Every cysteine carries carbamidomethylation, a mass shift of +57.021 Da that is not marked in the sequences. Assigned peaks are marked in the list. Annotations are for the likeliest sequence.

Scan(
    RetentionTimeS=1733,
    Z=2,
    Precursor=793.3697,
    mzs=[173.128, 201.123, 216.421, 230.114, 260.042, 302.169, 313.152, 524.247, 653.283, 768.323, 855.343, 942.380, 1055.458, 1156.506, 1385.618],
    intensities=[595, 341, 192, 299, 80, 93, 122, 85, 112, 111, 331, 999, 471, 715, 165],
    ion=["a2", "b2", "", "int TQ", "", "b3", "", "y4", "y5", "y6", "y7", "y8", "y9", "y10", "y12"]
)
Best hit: TVTQTLSSDEYEGR
Probability correct: 99%
Lower-ranked matches: n/a
Explained intensity: 92%
Bonds covered: 9 of 13
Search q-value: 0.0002

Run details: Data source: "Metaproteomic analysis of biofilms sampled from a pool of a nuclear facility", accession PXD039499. The digestion used trypsin. Acquisition was done on Q Exactive HF.